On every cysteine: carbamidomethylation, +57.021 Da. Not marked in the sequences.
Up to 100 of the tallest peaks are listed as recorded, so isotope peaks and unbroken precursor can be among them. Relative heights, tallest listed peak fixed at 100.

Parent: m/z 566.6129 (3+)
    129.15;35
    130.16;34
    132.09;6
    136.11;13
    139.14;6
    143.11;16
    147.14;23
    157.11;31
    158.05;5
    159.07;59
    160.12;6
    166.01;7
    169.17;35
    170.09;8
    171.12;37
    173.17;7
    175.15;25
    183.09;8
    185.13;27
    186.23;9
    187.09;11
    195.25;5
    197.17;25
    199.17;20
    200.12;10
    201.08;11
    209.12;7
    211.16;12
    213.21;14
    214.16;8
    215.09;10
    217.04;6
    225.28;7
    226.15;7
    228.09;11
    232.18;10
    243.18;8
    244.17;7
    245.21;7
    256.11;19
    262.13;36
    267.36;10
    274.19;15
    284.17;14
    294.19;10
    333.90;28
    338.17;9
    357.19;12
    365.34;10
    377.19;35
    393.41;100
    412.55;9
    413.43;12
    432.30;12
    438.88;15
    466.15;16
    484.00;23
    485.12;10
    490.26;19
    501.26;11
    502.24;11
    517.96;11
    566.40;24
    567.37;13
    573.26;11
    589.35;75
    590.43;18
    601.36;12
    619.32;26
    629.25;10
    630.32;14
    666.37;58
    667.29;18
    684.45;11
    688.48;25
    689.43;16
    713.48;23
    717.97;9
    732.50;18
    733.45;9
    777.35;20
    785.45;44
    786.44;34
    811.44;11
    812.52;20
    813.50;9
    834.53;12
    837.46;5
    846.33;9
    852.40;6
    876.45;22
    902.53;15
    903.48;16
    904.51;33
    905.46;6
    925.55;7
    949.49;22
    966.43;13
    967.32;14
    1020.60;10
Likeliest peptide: RHVGTDWNIEIDDK
Est. probability: 0.99
Formula: C73H112N22O25 | Theoretical neutral mass: 1696.8169 Da | Precursor error: -0.0 ppm | Bond coverage: 10 of 13 | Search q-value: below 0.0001 | Measured neutral mass: 1696.817 Da | Residues whose order the peaks leave open: R1-H2, G4-D6
Interpreted peaks: 129.15 = a1 or y1-H2O; 147.14 = y1; 159.07 = Imm-W; 197.17 = b3(2+); 262.13 = y2; 294.19 = b2; 333.90 = b6(2+); 377.19 = y3; 393.41 = b3; 432.30 = b4-H2O; 484.00 = b8(2+); 490.26 = y4; 619.32 = y5; 666.37 = b6; 667.29 = b6 iso1; 732.50 = y6; 733.45 = y6 iso1; 852.40 = b7; 966.43 = b8

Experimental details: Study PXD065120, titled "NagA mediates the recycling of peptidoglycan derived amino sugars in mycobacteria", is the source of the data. The material is from Mycolicibacterium smegmatis. Digested with trypsin. Acquisition was done on Orbitrap Fusion. Fragment tolerance: 0.5 m/z.